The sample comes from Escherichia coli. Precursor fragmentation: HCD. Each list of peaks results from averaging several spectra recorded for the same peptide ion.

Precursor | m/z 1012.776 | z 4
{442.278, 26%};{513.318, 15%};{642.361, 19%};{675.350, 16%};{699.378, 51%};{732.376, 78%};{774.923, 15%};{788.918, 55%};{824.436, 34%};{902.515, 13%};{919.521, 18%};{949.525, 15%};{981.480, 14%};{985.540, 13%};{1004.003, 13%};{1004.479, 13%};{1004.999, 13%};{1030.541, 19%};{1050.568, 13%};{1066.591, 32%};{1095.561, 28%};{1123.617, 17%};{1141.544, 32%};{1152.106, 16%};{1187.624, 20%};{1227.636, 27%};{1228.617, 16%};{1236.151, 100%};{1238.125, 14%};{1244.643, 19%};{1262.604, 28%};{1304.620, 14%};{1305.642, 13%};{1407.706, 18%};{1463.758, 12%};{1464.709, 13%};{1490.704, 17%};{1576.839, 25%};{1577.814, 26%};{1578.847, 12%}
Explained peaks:
b(12) 2+ 675.350
y(6) 699.378
b(13) 2+ 732.376
b(14) 2+ 788.918
b(8) 919.521
y(8) 949.525
y(18)-NH3 2+ 1030.541
y(9) 1050.568
b(9) 1066.591
b(10) 1123.617
y(10) 1187.624
y(11)-NH3 1227.636
y(11) 1244.643
y(12) 1407.706
b(13) 1463.758
b(14) 1576.839
Possible sequences:
1) LFLTHGHLFGPENLPALNQN[+0.9840]DVLVYGHTHLPVAEQR (about even)
2) LFLTHGHLFGPENLPALN[+0.9840]QNDVLVYGHTHLPVAEQR (about even)
3) LFLTHGHLFGPEN[+0.9840]LPALNQNDVLVYGHTHLPVAEQR (less likely)
Source protein: Phosphodiesterase YfcE (yfcE, P67095)
Protein positions: 101-136
Protein's organism: Escherichia coli